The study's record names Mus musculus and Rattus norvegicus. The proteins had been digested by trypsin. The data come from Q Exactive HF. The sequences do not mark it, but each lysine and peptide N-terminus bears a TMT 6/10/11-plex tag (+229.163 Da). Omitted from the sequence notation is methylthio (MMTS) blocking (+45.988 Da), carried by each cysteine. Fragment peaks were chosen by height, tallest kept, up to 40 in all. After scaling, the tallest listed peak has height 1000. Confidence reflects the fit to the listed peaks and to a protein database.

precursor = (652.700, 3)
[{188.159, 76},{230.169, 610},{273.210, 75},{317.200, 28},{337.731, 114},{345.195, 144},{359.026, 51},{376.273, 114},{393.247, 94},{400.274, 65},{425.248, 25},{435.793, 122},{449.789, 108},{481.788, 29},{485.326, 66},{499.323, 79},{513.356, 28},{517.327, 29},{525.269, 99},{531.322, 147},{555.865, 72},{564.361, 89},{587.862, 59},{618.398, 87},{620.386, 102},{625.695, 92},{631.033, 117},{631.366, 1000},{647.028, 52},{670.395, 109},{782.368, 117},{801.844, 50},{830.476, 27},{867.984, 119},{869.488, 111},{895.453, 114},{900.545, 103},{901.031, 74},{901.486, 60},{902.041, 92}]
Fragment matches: y1 (376.273) | y2 (525.269) | y4 (782.368) | y5 (895.453) | b1 (345.195) | b3++ (425.248) | b4++ (481.788) | b5++ (531.322) | b6++ (587.862) | a1 (317.200) | prec-CH4SO+++ (631.366) | prec-NH3+++ (647.028) | whole tag (230.169)
Suggested sequence: DKM(+15.99)LVIEQCK (0.99)
Formula: C76[13C]12H153N16[15N]3O23S3; Calculated monoisotopic mass: 1955.0862 Da; Explained intensity: 53%; Bond coverage: 7 of 9; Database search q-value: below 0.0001; Species: Rattus norvegicus; Order not fixed by the main ion series: K2-M3, E7-Q8